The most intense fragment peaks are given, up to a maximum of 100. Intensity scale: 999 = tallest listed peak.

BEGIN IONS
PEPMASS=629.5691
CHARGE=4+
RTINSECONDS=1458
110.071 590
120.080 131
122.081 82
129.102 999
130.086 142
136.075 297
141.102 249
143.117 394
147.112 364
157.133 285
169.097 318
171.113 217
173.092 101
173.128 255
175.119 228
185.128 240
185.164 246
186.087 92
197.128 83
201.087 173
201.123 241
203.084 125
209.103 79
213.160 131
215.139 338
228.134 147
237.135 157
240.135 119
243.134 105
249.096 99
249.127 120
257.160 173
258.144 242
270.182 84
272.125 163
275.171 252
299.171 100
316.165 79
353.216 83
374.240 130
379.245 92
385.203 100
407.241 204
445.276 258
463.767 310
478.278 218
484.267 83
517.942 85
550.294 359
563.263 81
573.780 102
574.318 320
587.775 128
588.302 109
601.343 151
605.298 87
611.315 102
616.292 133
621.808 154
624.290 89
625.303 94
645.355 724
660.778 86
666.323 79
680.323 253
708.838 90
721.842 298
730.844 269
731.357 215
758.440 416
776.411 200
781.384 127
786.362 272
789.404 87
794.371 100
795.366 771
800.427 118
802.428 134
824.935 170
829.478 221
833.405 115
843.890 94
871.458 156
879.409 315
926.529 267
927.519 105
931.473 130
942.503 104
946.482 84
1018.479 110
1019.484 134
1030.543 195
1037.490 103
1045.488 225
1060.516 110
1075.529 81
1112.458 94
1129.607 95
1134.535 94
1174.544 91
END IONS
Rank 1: GIVHAGSGN(+0.98)GSVHGQTEPALAEAVQK, 0.95
PTMs: deamidation on N9 | Formula: C106H171N33O38 | Mass error: +0.4 ppm | Bonds covered: 20 of 25 | Observed mass: 2514.247 Da
Interpreted peaks:
y1 +K: 147.112
y2 +Q: 275.171
y3 +V: 374.240
y4 +A: 445.276
y5 +E: 574.318
y6 +A: 645.355
y7 +L: 758.440
y8 +A: 829.478
y9 +P: 926.529
y9(2+): 463.767
y15(2+): 789.404
y21(2+): 1019.484
b2 +GI: 171.113
b3 +V: 270.182
b4 +H: 407.241
b5 +A: 478.278
b9: 794.371
b12 +GSV: 1037.490
b13 +H: 1174.544
b13(2+): 587.775
b14(2+) +G: 616.292
b15(2+) +Q: 680.323
b16(2+) +T: 730.844
b17(2+) +E: 795.366
b18(2+) +P: 843.890
b19(2+) +A: 879.409
y1-H2O: 129.102
y1-NH3: 130.086
y2-H2O: 257.160
y2-NH3: 258.144
y14-NH3(2+): 731.357
b16-H2O(2+): 721.842
b17-H2O(2+): 786.362
a2: 143.117
a4: 379.245
precursor-NH3(4+): 625.303
internal PA-CO: 141.102
internal AL-CO: 157.133
internal PA: 169.097
internal AE-CO: 173.092
internal AL: 185.128
internal IV-CO: 185.164
internal GQ: 186.087
internal AE: 201.087
internal HA: 209.103
internal IV: 213.160
internal VQ: 228.134
internal VH: 237.135
internal AEA: 272.125
internal AVQ: 299.171
internal PALA: 353.216
immonium H: 110.071

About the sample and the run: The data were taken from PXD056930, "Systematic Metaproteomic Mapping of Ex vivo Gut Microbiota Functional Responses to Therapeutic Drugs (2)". Proteolysis was carried out with trypsin. Which instrument and fragmentation? Orbitrap Exploris 480 and HCD.